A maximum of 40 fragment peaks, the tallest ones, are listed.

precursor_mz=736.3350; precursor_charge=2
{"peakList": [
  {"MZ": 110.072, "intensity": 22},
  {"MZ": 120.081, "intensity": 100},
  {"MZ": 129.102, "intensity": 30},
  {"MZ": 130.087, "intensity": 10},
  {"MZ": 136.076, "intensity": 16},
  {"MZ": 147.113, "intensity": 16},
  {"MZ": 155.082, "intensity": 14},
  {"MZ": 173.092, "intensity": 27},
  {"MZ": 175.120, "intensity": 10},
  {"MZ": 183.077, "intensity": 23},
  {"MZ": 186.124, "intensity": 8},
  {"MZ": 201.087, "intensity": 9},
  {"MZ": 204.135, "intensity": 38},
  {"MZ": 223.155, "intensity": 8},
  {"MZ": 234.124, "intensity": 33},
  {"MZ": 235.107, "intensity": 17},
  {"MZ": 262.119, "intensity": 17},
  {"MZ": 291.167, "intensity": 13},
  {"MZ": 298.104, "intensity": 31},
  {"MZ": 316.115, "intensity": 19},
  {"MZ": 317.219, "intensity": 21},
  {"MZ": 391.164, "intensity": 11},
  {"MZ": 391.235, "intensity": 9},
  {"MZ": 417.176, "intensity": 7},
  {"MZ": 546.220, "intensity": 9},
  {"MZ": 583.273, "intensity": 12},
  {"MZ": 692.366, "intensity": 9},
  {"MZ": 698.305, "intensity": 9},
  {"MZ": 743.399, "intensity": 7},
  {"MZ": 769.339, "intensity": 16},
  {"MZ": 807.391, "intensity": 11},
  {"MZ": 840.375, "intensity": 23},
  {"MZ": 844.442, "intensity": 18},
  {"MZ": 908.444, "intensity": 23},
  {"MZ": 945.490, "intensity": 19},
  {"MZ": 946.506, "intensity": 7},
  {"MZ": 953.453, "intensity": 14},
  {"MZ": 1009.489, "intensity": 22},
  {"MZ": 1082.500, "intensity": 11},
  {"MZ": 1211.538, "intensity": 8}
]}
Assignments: y1 = 147.113, y2 = 204.135, y3 = 317.219, y6 = 692.366, y7 = 807.391, y8 = 908.444, y9 = 1009.489, b2 = 201.087, b3 = 316.115, y1-H2O = 129.102, y1-NH3 = 130.087, y2-H2O = 186.124, y7-CH4SO = 743.399, y8-CH4SO = 844.442, y9-CH4SO = 945.490, b2-H2O = 183.077, b3-H2O = 298.104, b5-H2O = 546.220, a2 = 173.092, immonium F = 120.081
Top candidate: EADFTTDDM(+15.99)ILGK [secure, 99%]
Theoretical neutral mass: 1470.6548 Da; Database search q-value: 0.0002; Neutral mass: 1470.655 Da

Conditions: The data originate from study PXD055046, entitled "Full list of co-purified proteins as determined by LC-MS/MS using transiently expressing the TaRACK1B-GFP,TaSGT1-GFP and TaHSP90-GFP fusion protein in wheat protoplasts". Sample organism: Triticum aestivum. Experimental condition: material: protoplasts; genotype: transient expression of TaSGT1-GFP; treatment: bait TaSGT1-GFP; time: 16 h after transfection; extract: immunoprecipitation eluate. The peptides come from proteins digested with trypsin. The data were collected using HCD fragmentation.